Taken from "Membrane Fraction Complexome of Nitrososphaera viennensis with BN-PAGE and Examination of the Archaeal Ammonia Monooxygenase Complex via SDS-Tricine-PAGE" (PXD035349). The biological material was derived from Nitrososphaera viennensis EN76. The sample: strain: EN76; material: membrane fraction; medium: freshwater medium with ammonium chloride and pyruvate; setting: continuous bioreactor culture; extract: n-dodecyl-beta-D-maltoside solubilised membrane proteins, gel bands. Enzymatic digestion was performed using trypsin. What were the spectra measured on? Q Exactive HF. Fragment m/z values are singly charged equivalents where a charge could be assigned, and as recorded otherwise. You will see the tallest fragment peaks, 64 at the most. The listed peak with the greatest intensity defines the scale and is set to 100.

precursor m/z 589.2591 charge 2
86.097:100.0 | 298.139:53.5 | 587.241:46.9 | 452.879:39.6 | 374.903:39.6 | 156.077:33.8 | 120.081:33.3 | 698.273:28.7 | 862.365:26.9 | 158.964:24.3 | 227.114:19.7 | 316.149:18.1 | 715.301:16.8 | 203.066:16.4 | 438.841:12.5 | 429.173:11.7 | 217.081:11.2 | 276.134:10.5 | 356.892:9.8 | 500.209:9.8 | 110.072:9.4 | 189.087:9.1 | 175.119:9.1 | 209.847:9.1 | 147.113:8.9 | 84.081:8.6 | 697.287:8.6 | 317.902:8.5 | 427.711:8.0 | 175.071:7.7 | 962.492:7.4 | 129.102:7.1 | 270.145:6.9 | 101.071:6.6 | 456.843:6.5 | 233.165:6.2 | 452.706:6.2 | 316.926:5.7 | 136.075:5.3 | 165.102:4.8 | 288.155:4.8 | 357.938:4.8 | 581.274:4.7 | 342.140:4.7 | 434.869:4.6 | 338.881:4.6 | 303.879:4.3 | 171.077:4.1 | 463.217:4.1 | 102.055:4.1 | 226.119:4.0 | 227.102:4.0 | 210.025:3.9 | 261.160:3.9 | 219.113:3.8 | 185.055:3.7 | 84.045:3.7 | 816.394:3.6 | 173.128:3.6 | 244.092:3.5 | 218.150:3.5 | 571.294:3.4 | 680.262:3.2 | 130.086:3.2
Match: DSLFQSASDAH
Certainty: 99%
Mods: none
Elemental formula: C49H72N14O20
Theoretical neutral mass: 1176.5047 Da
Precursor error: -0.9 ppm
Matched intensity: 61%
Bond coverage: 9 of 10
Protein match: ABC uptake transporter, substrate-binding protein (NVIE_024150, A0A060HND3)
Species: Nitrososphaera viennensis
Measured neutral mass: 1176.504 Da
Specificity: one end was not made by the enzyme
Order not fixed by the main ion series: D1-S2
Identified fragments:
mz,ion
156.077,y1
227.114,y2
342.140,y3
429.173,y4
500.209,y5
587.241,y6
715.301,y7
862.365,y8
203.066,b2
316.149,b3
463.217,b4
697.287,y7-H2O
698.273,y7-NH3
185.055,b2-H2O
298.139,b3-H2O
175.071,a2
288.155,a3
233.165,int. LF-CO
261.160,int. LF
276.134,int. FQ
84.045,immonium Q-NH3
86.097,immonium L/I
101.071,immonium Q
110.072,immonium H
120.081,immonium F